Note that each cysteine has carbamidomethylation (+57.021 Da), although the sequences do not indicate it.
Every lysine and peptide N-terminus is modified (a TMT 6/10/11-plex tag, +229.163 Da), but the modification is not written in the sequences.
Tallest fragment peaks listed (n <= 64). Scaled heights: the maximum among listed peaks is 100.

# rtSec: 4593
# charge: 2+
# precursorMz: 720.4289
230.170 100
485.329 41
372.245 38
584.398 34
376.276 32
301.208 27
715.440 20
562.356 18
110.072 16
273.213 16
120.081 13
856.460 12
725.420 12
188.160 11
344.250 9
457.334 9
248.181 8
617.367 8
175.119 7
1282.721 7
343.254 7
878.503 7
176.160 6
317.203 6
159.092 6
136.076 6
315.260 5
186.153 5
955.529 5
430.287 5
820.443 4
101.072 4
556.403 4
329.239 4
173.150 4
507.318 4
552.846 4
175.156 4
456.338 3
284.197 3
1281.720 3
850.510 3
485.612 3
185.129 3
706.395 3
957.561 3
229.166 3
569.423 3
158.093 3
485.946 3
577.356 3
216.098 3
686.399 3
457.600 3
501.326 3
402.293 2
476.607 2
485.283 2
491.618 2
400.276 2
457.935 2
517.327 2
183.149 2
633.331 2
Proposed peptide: AALVMYWK
Confidence in the match: firm
Could also be: -
Modifications: only the fixed ones; Chemical formula: C64[13C]8H112N12[15N]2O14S; Monoisotopic mass: 1438.8412 Da; Precursor error: +1.4 ppm; Matched intensity: 68%; Backbone bonds with an ion: 7 of 7; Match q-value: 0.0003; Protein: Wolframin (Wfs1, P56695); Observed mass: 1438.843 Da
Peaks accounted for: 136.076 imm. Y, 159.092 imm. W, 185.129 int. AL, 230.170 tag ion, 273.213 a1, 284.197 int. ALV, 301.208 b1, 344.250 a2, 372.245 b2, 376.276 y1, 457.334 a3, 485.329 b3, 556.403 a4, 562.356 y2, 584.398 b4, 715.440 b5, 725.420 y3, 850.510 a6, 856.460 y4, 878.503 b6, 955.529 y5

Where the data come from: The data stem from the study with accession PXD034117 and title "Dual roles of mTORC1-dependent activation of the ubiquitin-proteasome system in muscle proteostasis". The biological material was derived from Mus musculus. Experimental condition: material: skeletal muscle. Proteins were subjected to digestion with trypsin. Note that the instrument was Q Exactive HF.